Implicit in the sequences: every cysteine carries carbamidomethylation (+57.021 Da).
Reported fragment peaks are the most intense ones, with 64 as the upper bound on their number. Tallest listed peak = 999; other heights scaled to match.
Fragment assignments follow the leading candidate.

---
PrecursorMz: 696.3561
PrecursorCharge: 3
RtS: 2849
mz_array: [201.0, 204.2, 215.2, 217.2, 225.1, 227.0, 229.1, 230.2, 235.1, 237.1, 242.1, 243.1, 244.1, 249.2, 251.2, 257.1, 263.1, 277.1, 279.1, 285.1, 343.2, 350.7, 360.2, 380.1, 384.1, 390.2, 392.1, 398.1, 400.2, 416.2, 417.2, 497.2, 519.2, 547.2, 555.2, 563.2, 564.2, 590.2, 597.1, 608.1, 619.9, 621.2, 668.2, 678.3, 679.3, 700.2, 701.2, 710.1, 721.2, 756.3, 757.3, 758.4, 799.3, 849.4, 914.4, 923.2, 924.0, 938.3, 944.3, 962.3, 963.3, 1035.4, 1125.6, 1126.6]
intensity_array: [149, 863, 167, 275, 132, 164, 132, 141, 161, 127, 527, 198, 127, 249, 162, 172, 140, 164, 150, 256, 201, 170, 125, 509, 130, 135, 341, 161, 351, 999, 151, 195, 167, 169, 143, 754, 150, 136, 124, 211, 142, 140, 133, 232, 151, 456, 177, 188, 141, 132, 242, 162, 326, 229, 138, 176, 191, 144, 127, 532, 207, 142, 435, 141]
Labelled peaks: y2 = 204.2, b2-NH3 = 225.1, b2 = 242.1, b3 = 343.2, y6++ = 350.7, y4-H2O = 398.1, y7++ = 400.2, y4 = 416.2, y4 isotope = 417.2, y10++ = 619.9, b5 = 621.2, y6 = 700.2, y6 isotope = 701.2, y7 = 799.3, b7 = 849.4, b9 or y9 = 1125.6
ID: LKTDYIDLYYVHFPDGK, 0.99
Formula: C100H143N21O28; Error: +2.6 ppm; Explained intensity: 37%; Cleavages seen: 8 of 16; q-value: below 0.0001; Protein match: Uncharacterized oxidoreductase YccK (yccK, P46905); Protein positions: 116-132; Protein's organism: Bacillus subtilis; Neutral mass: 2086.046 Da; Order not fixed by the main ion series: L1-K2, D4-Y5, I6-D7, L8-Y10, H12-F13, P14-D15, G16-K17

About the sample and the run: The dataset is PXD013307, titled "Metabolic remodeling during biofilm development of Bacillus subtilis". The sample originates from Bacillus subtilis subsp. subtilis NCIB 3610 = ATCC 6051 = DSM 10. Experimental condition: strain: NCIB 3610; material: pellicle biofilm cells; time: 28 h. Proteolysis was carried out with trypsin. Dissociation method: HCD. Fragment m/z values are accurate only to about 0.5.